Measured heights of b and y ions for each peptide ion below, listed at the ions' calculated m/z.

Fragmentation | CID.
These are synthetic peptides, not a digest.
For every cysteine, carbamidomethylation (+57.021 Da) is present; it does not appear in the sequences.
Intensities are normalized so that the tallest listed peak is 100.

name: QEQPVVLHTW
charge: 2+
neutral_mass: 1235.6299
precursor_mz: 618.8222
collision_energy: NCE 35
ms2:
  205.097: 4  # y1
  258.108: 10  # b2
  306.145: 8  # y2
  377.716: 1  # y6++
  386.167: 19  # b3
  426.242: 26  # y7++
  443.204: 20  # y3
  466.253: 6  # b8++
  483.220: 1  # b4
  490.272: 8  # y8++
  516.777: 14  # b9++
  554.793: 1  # y9++
  556.288: 79  # y4
  582.288: 8  # b5
  655.356: 63  # y5
  681.357: 10  # b6
  754.425: 4  # y6
  794.441: 4  # b7
  851.477: 100  # y7
  931.500: 3  # b8
  979.536: 12  # y8
  1032.547: 3  # b9
  1108.579: 1  # y9

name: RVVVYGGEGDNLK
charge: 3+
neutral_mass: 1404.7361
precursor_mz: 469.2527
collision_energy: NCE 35
ms2:
  147.113: 2  # y1
  178.126: 1  # b3++
  245.137: 1  # y4++
  256.177: 1  # b2
  260.197: 3  # y2
  273.648: 1  # y5++
  309.192: 10  # b5++
  337.703: 33  # b6++
  338.169: 33  # y6++
  355.245: 7  # b3
  366.214: 64  # b7++
  366.680: 64  # y7++
  374.240: 2  # y3
  395.190: 50  # y8++
  430.735: 63  # b8++
  454.314: 51  # b4
  459.246: 21  # b9++
  476.722: 16  # y9++
  489.267: 9  # y4
  516.759: 4  # b10++
  526.256: 3  # y10++
  546.288: 100  # y5
  573.781: 5  # b11++
  617.377: 50  # b5
  625.325: 1  # y12++
  630.323: 14  # b12++
  674.398: 28  # b6
  675.331: 29  # y6
  731.420: 12  # b7
  732.352: 20  # y7
  789.374: 21  # y8
  860.462: 1  # b8
  917.484: 1  # b9
  952.437: 2  # y9
  1032.511: 1  # b10
  1146.554: 1  # b11

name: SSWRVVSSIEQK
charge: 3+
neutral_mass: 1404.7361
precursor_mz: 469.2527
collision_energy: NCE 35
ms2:
  138.089: 1  # y2++
  147.113: 5  # y1
  175.071: 8  # b2
  259.130: 2  # b4++
  259.153: 2  # y4++
  275.171: 4  # y2
  302.669: 3  # y5++
  308.664: 6  # b5++
  346.185: 11  # y6++
  358.198: 47  # b6++
  361.151: 2  # b3
  395.719: 7  # y7++
  401.714: 11  # b7++
  404.214: 11  # y3
  445.230: 8  # b8++
  445.253: 8  # y8++
  501.772: 5  # b9++
  517.252: 12  # b4
  517.298: 12  # y4
  523.304: 7  # y9++
  566.293: 6  # b10++
  604.330: 15  # y5
  616.320: 100  # b5
  616.343: 100  # y10++
  630.323: 8  # b11++
  659.859: 8  # y11++
  691.362: 66  # y6
  715.389: 9  # b6
  790.430: 4  # y7
  802.421: 2  # b7
  889.453: 2  # b8
  889.499: 2  # y8
  1002.537: 1  # b9
  1045.600: 1  # y9
  1131.579: 1  # b10

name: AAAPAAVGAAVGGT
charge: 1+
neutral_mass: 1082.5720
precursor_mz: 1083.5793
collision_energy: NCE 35
ms2:
  311.171: 1  # b4
  333.177: 1  # y4
  382.208: 1  # b5
  404.214: 1  # y5
  453.246: 2  # b6
  475.251: 1  # y6
  532.273: 5  # y7
  552.314: 10  # b7
  609.336: 10  # b8
  631.341: 5  # y8
  680.373: 19  # b9
  702.378: 5  # y9
  751.410: 46  # b10
  773.415: 1  # y10
  850.478: 100  # b11
  870.468: 34  # y11
  907.500: 36  # b12
  941.505: 13  # y12
  964.521: 38  # b13

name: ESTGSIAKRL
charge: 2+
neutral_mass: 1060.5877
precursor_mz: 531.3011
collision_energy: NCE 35
ms2:
  217.082: 2  # b2
  288.203: 20  # y2
  318.130: 1  # b3
  344.229: 6  # y6++
  372.740: 17  # y7++
  375.151: 1  # b4
  387.703: 1  # b8++
  416.298: 26  # y3
  423.264: 69  # y8++
  462.183: 1  # b5
  465.754: 100  # b9++
  466.780: 53  # y9++
  487.335: 72  # y4
  575.267: 2  # b6
  600.419: 34  # y5
  646.304: 1  # b7
  687.451: 20  # y6
  744.473: 33  # y7
  774.399: 2  # b8
  845.520: 14  # y8
  930.500: 1  # b9
  932.552: 1  # y9

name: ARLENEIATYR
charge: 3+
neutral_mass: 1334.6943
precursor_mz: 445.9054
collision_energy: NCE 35
ms2:
  171.118: 1  # b3++
  175.119: 1  # y1
  220.119: 1  # y3++
  228.146: 1  # b2
  255.637: 6  # y4++
  292.661: 1  # b5++
  312.179: 11  # y5++
  338.182: 6  # y2
  341.230: 1  # b3
  357.182: 29  # b6++
  376.701: 1  # y6++
  413.725: 79  # b7++
  433.722: 2  # y7++
  439.230: 21  # y3
  449.243: 1  # b8++
  470.272: 2  # b4
  498.243: 1  # y8++
  499.767: 6  # b9++
  510.267: 100  # y4
  554.785: 2  # y9++
  581.299: 1  # b10++
  584.315: 2  # b5
  623.351: 10  # y5
  632.836: 1  # y10++
  713.358: 40  # b6
  752.394: 1  # y6
  826.442: 4  # b7
  866.437: 1  # y7
  897.479: 1  # b8

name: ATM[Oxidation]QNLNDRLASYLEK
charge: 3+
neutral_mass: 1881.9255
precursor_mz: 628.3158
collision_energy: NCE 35
ms2:
  195.123: 1  # y3++
  276.155: 3  # y2
  320.127: 1  # b3
  320.171: 1  # y5++
  389.239: 1  # y3
  412.232: 1  # y7++
  448.186: 2  # b4
  490.282: 8  # y8++
  530.746: 3  # b9++
  547.796: 9  # y9++
  552.303: 2  # y4
  562.229: 6  # b5
  604.817: 70  # y10++
  622.806: 32  # b11++
  639.335: 6  # y5
  661.359: 19  # y11++
  666.322: 1  # b12++
  675.313: 3  # b6
  710.372: 8  # y6
  718.381: 38  # y12++
  782.410: 74  # y13++
  789.356: 2  # b7
  804.396: 1  # b14++
  823.456: 7  # y7
  855.928: 100  # y14++
  868.917: 3  # b15++
  904.383: 1  # b8
  979.557: 1  # y8
  1060.484: 1  # b9
  1094.584: 1  # y9
  1244.605: 1  # b11
  1331.637: 1  # b12
  1435.754: 1  # y12

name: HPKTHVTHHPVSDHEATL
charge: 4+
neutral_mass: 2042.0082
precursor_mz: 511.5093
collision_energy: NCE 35
ms2:
  182.111: 1  # b3++
  201.112: 4  # b5+++
  233.150: 12  # y2
  234.134: 2  # b6+++
  235.119: 10  # b2
  301.164: 4  # b5++
  304.187: 2  # y3
  313.503: 4  # b8+++
  343.161: 4  # y6++
  350.698: 11  # b6++
  359.190: 11  # b9+++
  363.214: 3  # b3
  369.181: 6  # y10+++
  391.541: 3  # b10+++
  401.222: 3  # b7++
  424.563: 14  # b11+++
  433.229: 9  # y4
  436.211: 35  # y8++
  453.574: 100  # b12+++
  464.262: 8  # b4
  469.751: 53  # b8++
  481.572: 17  # y13+++
  484.738: 68  # y9++
  491.916: 28  # b13+++
  527.259: 2  # y14+++
  537.603: 13  # b14+++
  538.281: 76  # b9++
  553.267: 6  # y10++
  570.288: 3  # y5
  580.617: 86  # b15+++
  601.320: 11  # b5
  603.639: 6  # y16+++
  604.296: 49  # b16+++
  621.797: 5  # y11++
  635.990: 78  # y17+++
  636.341: 78  # b11++
  637.978: 44  # b17+++
  672.321: 20  # y12++
  679.857: 6  # b12++
  685.315: 6  # y6
  700.389: 11  # b6
  721.855: 9  # y13++
  737.371: 12  # b13++
  772.347: 10  # y7
  790.384: 1  # y14++
  801.437: 3  # b7
  805.900: 1  # b14++
  870.422: 1  # b15++
  871.416: 1  # y8
  938.495: 2  # b8
  956.464: 1  # b17++
  968.468: 4  # y9
  1105.527: 1  # y10

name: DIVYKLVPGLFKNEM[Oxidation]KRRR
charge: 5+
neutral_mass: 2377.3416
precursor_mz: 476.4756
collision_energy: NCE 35
ms2:
  166.114: 1  # y2++
  175.119: 13  # y1
  229.118: 86  # b2
  244.164: 3  # y3++
  254.822: 3  # y5+++
  308.212: 1  # y4++
  310.176: 5  # b5++
  328.187: 16  # b3
  331.220: 2  # y2
  335.851: 3  # y7+++
  366.718: 11  # b6++
  381.729: 4  # y5++
  416.252: 100  # b7++
  427.572: 18  # y9+++
  446.251: 10  # y6++
  458.611: 27  # b12+++
  464.779: 49  # b8++
  484.273: 20  # y11+++
  487.321: 6  # y3
  491.250: 11  # b4
  493.289: 6  # b9++
  496.626: 7  # b13+++
  503.272: 7  # y7++
  549.647: 26  # y13+++
  549.832: 26  # b10++
  567.320: 15  # y8++
  587.342: 49  # y14+++
  588.652: 13  # b15+++
  619.345: 16  # b5
  623.366: 5  # b11++
  630.040: 27  # y15+++
  631.350: 4  # b16+++
  640.854: 12  # y9++
  684.395: 3  # y16+++
  687.413: 2  # b12++
  697.396: 4  # y10++
  717.417: 1  # y17+++
  725.907: 2  # y11++
  732.429: 80  # b6
  735.417: 5  # b18+++
  744.435: 1  # b13++
  762.452: 1  # y5
  774.433: 1  # y12++
  808.956: 1  # b14++
  831.497: 47  # b7
  882.474: 1  # b15++
  891.494: 1  # y6
  928.550: 1  # b8
  944.557: 1  # y15++
  985.572: 1  # b9
  1098.656: 1  # b10
  1280.700: 1  # y9